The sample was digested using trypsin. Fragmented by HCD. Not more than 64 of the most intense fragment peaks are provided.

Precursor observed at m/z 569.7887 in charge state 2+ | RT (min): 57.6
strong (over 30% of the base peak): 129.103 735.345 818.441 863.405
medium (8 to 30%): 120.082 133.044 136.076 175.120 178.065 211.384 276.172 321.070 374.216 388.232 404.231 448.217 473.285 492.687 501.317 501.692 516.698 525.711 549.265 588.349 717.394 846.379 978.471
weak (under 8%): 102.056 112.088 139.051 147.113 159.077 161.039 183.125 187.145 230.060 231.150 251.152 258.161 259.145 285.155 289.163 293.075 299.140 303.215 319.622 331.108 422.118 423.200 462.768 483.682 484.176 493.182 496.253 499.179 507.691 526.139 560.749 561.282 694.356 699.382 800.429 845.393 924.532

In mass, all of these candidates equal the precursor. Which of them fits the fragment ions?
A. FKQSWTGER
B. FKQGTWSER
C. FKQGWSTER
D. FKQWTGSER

D = FKQWTGSER. b and y ions matched to peaks: 6 for A, 6 for B, 6 for C and 8 for D.

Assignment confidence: high
Ion assignments:
175.120,y1
448.217,y4
549.265,y5
735.345,y6
863.405,y7
496.253,y8^2
276.172,b2
404.231,b3
845.393,y7-H2O
846.379,y7-NH3
423.200,y7-H2O^2
258.161,b2-H2O
259.145,b2-NH3
102.056,imm(E)
112.088,imm(R-NH3)
120.082,imm(F)
Apparently also in the isolation window: C[Carbamidomethyl]C[Carbamidomethyl]TESLVNR (2+, m/z 569.76): y2 289.163, b2 321.070, y3 388.232, b3 422.118, y4 501.317, y5 588.349, y6 717.394, y7 818.441, y8 978.471